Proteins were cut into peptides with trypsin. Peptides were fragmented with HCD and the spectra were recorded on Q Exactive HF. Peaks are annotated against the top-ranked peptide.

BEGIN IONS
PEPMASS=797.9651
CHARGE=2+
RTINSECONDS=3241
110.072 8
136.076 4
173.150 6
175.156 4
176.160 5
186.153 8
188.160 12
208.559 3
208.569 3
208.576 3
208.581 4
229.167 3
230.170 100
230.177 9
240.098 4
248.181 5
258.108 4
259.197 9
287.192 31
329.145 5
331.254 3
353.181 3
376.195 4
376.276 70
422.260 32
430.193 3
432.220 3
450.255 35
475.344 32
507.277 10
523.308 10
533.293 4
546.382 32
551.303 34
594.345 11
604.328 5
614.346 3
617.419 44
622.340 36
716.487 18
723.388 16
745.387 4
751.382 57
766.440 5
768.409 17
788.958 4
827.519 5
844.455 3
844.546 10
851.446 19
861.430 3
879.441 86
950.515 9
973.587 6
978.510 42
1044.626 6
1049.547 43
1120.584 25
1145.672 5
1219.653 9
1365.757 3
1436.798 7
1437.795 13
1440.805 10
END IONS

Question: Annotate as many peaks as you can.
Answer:
- y1 +K[+229.1629], 376.276
- y2 +V, 475.344
- y3 +A, 546.382
- y4 +A, 617.419
- y5 +V, 716.487
- y6 +Q, 844.546
- y7 +E, 973.587
- y8 +A, 1044.626
- y9 +T, 1145.672
- b1 +[+229.1629]-G, 287.192
- b2 +Y, 450.255
- b3 +T, 551.303
- b4 +A, 622.340
- b5 +E, 751.382
- b6 +Q, 879.441
- b7 +V, 978.510
- b8 +A, 1049.547
- b9 +A, 1120.584
- b10 +V, 1219.653
- y6-NH3, 827.519
- b3-H2O, 533.293
- b4-H2O, 604.328
- b6-H2O, 861.430
- a1, 259.197
- a2, 422.260
- a3, 523.308
- a4, 594.345
- a5, 723.388
- a6, 851.446
- a7, 950.515
- parent-H2O²⁺, 788.958
- int(EQ-H2O), 240.098
- int(EQ), 258.108
- int(AEQ), 329.145
- int(TAEQ), 430.193
- Y immonium, 136.076
- tag ion, 230.170

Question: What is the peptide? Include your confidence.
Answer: [+229.1629]-GYTAEQVAAVK[+229.1629] (prob. 0.99)

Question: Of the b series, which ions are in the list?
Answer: b1, b2, b3, b4, b5, b6, b7, b8, b9 and b10.

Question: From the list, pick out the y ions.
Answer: y1, y2, y3, y4, y5, y6, y7, y8 and y9.

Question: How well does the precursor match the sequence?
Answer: The expected m/z is 797.9639, making the error +1.5 ppm.